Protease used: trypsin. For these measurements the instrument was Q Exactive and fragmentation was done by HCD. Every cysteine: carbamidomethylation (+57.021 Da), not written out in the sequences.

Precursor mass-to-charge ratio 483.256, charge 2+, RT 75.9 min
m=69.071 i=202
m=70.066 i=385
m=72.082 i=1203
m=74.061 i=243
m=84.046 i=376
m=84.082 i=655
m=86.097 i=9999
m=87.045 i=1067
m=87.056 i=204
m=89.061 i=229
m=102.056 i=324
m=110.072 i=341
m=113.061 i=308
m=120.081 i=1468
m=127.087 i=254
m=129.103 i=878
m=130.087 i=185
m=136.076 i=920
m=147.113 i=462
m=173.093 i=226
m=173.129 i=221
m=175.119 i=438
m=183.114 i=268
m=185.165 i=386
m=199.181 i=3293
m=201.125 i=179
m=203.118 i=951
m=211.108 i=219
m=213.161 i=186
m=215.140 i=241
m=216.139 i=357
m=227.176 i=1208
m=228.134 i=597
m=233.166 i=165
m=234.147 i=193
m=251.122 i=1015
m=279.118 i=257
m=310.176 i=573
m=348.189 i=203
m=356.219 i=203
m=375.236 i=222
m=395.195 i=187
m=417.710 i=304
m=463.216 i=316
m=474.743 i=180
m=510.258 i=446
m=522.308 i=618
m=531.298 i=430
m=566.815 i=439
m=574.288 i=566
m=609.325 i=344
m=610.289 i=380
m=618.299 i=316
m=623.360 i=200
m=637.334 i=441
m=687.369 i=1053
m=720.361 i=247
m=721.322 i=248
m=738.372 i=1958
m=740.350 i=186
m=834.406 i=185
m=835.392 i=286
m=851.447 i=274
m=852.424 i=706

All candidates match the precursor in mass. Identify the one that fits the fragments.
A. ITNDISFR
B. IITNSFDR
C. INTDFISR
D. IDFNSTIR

Answer: C

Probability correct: 0.99
Identified fragments: immonium T 74.061; immonium L/I 86.097; immonium N 87.056; immonium F 120.081; IS-CO internal 173.129; y1 175.119; IS-H2O internal 183.114; IS internal 201.125; b2-NH3 211.108; b2 228.134; y3 375.236; y7-H2O 2+ 417.710; parent-NH3 2+ 474.743; y4 522.308; y5 637.334; y6-H2O 720.361; y6 738.372; y7-H2O 834.406; y7-NH3 835.392; y7 852.424